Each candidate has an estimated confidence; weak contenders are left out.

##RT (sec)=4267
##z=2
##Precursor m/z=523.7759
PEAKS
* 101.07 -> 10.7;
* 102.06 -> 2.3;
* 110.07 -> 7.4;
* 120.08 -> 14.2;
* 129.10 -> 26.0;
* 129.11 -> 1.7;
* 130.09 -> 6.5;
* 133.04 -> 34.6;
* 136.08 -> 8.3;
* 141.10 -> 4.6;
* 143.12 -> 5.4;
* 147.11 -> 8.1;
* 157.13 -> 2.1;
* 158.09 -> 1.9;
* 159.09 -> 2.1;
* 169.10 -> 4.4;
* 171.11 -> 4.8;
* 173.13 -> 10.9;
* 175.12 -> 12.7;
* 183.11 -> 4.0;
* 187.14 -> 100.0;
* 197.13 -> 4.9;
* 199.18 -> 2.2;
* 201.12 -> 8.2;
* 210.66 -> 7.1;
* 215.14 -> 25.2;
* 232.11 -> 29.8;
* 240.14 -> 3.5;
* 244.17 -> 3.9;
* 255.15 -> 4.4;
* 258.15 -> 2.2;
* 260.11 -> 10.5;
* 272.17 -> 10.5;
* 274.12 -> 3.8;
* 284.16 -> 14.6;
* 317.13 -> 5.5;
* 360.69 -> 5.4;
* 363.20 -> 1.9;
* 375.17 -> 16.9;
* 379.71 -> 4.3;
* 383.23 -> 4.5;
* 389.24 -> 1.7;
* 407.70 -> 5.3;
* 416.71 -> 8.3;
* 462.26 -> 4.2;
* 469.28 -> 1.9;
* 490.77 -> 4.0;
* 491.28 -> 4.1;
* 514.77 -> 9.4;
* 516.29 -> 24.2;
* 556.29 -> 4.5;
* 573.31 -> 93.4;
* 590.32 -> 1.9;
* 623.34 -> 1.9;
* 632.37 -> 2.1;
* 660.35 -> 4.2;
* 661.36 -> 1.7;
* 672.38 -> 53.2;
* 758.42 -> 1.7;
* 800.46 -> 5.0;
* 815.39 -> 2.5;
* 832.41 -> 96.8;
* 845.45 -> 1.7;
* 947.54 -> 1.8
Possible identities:
#1 TLC(+57.02)VGPFPR [confident]
PTMs: carbamidomethylation on C3 | Precursor mass error: -0.6 ppm | Bonds covered: 6 of 8 | Source protein: Activated CDC42 kinase 1 (TNK2, Q07912) | Taxon: Homo sapiens
Peak annotations: 175.12 -> y1; 272.17 -> y2; 516.29 -> y4; 573.31 -> y5; 672.38 -> y6; 832.41 -> y7; 416.71 -> y7²⁺; 215.14 -> b2; 375.17 -> b3; 158.09 -> y1-NH3; 255.15 -> y2-NH3; 556.29 -> y5-NH3; 815.39 -> y7-NH3; 197.13 -> b2-H2O; 187.14 -> a2; 514.77 -> precursor-H2O²⁺; 232.11 -> internal C(+57.02)V-CO; 260.11 -> internal C(+57.02)V; 274.12 -> internal LC(+57.02); 317.13 -> internal C(+57.02)VG; 120.08 -> imm. F; 129.11 -> imm. R; 133.04 -> imm. C(cam)

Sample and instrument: Sample organism: Homo sapiens. Conditions of this sample: material: cultured breast cancer cells; fraction: 01. The digestion used trypsin. For these spectra the fragmentation method was HCD.